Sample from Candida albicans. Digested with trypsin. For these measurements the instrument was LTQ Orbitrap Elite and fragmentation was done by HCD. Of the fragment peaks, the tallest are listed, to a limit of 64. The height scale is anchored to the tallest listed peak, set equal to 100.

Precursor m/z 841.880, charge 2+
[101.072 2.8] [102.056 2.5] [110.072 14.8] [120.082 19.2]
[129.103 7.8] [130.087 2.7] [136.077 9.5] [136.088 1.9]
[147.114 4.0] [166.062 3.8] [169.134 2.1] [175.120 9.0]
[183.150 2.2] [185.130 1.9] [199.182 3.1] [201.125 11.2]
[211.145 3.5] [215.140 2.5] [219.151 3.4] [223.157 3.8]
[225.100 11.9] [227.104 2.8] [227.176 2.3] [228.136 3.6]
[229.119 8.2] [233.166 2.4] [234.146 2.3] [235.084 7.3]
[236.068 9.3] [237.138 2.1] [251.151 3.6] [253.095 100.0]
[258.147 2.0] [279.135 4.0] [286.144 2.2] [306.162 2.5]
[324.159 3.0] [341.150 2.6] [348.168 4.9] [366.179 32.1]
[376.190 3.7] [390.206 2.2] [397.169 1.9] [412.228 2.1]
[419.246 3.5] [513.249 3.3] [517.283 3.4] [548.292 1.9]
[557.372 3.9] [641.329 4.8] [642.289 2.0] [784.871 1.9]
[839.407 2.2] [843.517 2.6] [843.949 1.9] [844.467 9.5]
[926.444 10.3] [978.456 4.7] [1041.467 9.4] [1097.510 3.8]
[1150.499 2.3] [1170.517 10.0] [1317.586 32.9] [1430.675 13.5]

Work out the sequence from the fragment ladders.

Precursor (2+) at m/z 841.880: neutral mass 1681.745 Da.

For the y series, read from the C-terminus and start from water plus a proton (19.018):
y1 175.120: +156.102 = R
y2 306.162: +131.042 = M
y3 419.246: +113.084 = L/I
y4 548.292: +129.046 = E
y6 839.407: +291.115 = a mass that would fit Q + Y
y7 926.444: +87.037 = S
y8 1041.467: +115.023 = D
y9 1170.517: +129.050 = E
y10 1317.586: +147.069 = F
y11 1430.675: +113.089 = L/I
Remaining mass between the last y ion and MH+: 252.08 = a mass that would fit D + H

b fragments, read from the N-terminus, starting with one proton (1.007):
b2 253.095: +252.088 = a mass that would fit D + H
b3 366.179: +113.084 = L/I
b4 513.249: +147.070 = F
b5 642.289: +129.040 = E

Together the steps give [252.088]LFEDS[291.115]ELMR, with each open stretch written as its mass. L is written for L/I.

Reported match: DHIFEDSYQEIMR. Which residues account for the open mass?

The gap of 252.088 is DH, calculated 252.086.
The gap of 291.115 is YQ, calculated 291.122.
Calculated mass 1681.741 Da; observed 1681.745 Da.

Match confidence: near certain, 99%
Fragment matches:
- 175.120: y1 +R
- 306.162: y2 +M
- 419.246: y3 +I
- 548.292: y4 +E
- 839.407: y6 +YQ
- 926.444: y7 +S
- 1041.467: y8 +D
- 1170.517: y9 +E
- 1317.586: y10 +F
- 1430.675: y11 +I
- 253.095: b2 +DH
- 366.179: b3 +I
- 513.249: b4 +F
- 642.289: b5 +E
- 235.084: b2-H2O
- 348.168: b3-H2O
- 225.100: a2
- 223.157: int. HI-CO
- 251.151: int. HI
- 390.206: int. IFE
- 101.072: imm Q
- 102.056: imm E
- 110.072: imm H
- 120.082: imm F
- 136.077: imm Y